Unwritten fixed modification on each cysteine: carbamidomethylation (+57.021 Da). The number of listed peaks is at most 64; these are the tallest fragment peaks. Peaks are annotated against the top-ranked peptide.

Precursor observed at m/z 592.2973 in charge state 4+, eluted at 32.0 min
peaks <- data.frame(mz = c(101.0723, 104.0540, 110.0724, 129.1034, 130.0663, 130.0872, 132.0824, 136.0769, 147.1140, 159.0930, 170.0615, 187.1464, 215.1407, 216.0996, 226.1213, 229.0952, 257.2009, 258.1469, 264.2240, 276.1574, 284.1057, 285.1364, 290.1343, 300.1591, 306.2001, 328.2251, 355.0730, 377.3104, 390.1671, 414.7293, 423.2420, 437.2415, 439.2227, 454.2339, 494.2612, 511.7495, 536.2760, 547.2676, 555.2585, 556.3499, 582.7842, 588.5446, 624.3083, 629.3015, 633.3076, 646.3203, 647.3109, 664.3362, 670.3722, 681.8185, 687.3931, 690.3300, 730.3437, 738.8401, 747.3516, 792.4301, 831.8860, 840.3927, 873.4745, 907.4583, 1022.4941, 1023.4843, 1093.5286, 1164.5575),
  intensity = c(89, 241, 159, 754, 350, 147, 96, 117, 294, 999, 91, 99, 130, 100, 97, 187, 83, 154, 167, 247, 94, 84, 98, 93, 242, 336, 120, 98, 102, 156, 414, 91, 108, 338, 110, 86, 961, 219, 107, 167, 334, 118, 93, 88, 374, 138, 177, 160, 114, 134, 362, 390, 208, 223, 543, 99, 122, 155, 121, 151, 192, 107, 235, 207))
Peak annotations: y_1 +K at 147.11, y_2 +E at 276.16, y_3 +Y at 439.22, y_4 +P at 536.28, y_5 +Q at 664.34, y_6 +K at 792.43, y_7 +D at 907.46, y_7 2+ at 454.23, y_8 +D at 1022.49, y_8 2+ at 511.75, y_9 +A at 1093.53, y_9 2+ at 547.27, y_10 +A at 1164.56, y_10 2+ at 582.78, y_11 2+ +T at 633.31, y_12 2+ +N at 690.33, y_13 2+ +N at 747.35, y_14 2+ +W at 840.39, b_2 +KK at 257.20, b_2 2+ at 129.10, b_5 +LGE at 556.35, b_6 +M at 687.39, b_7 +W at 873.47, b_7 2+ at 437.24, b_8 2+ +N at 494.26, y_1-NH3 at 130.09, y_2-H2O at 258.15, y_2-NH3 2+ at 130.07, y_5-H2O at 646.32, y_5-NH3 at 647.31, y_11-H2O 2+ at 624.31, y_12-NH3 2+ at 681.82, y_13-NH3 2+ at 738.84, y_14-NH3 2+ at 831.89, b_6-NH3 at 670.37, int NT at 216.10, int QP at 226.12, int NN at 229.10, int LGE at 300.16, int PYE at 390.17, imm Q at 101.07, imm M at 104.05, imm Y at 136.08, imm W at 159.09
Call: KKLGEMWNNTAADDKQPYEK, confident
Elemental formula: C103H160N28O34S
Theoretical neutral mass: 2365.1372 Da
Mass error: +9.6 ppm
Explained intensity: 78%
Order not shown by the fragments: L3-E5

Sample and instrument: The specimen is from Homo sapiens. Sample details: extract: whole proteome; method: triplex SILAC (light/medium/heavy), basic reversed-phase fractionation, Q Exactive; silac mix: light lenalidomide 1 uM, medium lenalidomide 10 uM, heavy DMSO; fraction: 01. MS/MS fragmentation: HCD.